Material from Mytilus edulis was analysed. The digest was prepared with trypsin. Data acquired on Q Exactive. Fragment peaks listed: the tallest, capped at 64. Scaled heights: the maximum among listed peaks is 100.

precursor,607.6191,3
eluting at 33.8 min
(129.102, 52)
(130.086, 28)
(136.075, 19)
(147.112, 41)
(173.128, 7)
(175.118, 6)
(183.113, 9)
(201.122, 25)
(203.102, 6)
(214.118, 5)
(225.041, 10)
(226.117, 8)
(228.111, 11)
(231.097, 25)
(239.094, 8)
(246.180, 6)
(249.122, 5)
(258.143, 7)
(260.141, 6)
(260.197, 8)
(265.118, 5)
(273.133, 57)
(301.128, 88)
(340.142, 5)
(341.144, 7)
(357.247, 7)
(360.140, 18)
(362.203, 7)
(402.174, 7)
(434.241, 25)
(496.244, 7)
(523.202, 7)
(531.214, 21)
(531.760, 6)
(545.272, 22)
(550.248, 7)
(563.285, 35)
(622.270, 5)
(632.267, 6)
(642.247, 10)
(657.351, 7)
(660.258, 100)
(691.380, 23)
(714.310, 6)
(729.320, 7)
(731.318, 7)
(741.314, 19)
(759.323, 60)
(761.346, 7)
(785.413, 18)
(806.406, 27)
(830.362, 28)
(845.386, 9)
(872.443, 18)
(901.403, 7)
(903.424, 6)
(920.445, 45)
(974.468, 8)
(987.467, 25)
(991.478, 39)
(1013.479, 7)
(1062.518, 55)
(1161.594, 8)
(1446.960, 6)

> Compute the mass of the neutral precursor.
1819.835 Da, obtained as 3 × (m/z − 1.00728).

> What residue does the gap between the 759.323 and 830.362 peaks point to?
The gap equals 71.039 and corresponds to alanine (A), which has a residue mass of 71.037.

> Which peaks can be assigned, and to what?
y1+: 147.112
y2+: 260.197
y3+: 434.241
y4+: 563.285
y5+: 691.380
y6+: 806.406
y7+: 920.445
y8+: 991.478
y8++: 496.244
y9+: 1062.518
y9++: 531.760
y10+: 1161.594
b2+: 301.128
b3+: 402.174
b4+: 531.214
b5+: 660.258
b6+: 759.323
b7+: 830.362
b8+: 901.403
y1-H2O+: 129.102
y1-NH3+: 130.086
y4-H2O+: 545.272
y7-NH3+: 903.424
y8-NH3+: 974.468
b5-H2O+: 642.247
b6-H2O+: 741.314
a2+: 273.133
a5+: 632.267
int. TE-CO: 203.102
int. TE: 231.097
int. KE: 258.143
int. YT: 265.118
int. TEE: 360.140
int. YTEE: 523.202
imm. Y: 136.075

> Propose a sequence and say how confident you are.
HYTEEVAANDKEC[Propionamide]IK [strong]

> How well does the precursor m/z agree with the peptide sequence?
Calculation gives m/z 607.6210, hence an error of -3.1 ppm.

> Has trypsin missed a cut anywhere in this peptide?
The peptide has 1, after K11.